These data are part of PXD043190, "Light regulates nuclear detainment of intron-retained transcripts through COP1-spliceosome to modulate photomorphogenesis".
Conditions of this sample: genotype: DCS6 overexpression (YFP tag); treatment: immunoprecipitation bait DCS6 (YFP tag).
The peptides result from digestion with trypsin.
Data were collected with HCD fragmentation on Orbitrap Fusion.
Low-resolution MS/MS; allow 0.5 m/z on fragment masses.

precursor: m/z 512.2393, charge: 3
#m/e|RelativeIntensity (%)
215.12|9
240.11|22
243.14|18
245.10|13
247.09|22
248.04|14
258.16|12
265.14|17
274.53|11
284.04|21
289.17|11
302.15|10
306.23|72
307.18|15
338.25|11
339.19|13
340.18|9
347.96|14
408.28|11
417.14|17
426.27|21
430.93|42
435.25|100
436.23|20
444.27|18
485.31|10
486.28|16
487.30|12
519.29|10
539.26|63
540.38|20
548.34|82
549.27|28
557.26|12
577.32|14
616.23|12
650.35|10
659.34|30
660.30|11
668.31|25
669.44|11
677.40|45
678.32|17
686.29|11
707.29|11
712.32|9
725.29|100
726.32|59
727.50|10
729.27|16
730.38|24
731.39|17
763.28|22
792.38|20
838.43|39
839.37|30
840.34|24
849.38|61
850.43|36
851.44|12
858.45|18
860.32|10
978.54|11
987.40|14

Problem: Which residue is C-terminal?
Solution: Arginine, symbol R.

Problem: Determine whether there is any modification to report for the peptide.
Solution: Modifications to report: none.

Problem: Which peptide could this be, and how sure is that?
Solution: {"EKGEIEGDELEMR": "99%"}

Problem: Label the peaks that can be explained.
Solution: 258.16 b(2), 289.17 y(2)-NH3, 306.23 y(2), 339.19 y(5)^2, 426.27 b(4)-H2O, 435.25 y(3), 436.23 y(3) isotope, 444.27 b(4), 548.34 y(4), 549.27 y(4) isotope, 557.26 b(5), 659.34 y(5)-H2O, 677.40 y(5), 678.32 y(5) isotope, 686.29 b(6), 792.38 y(6), 849.38 y(7), 850.43 y(7) isotope, 858.45 b(8), 978.54 y(8), 987.40 b(9)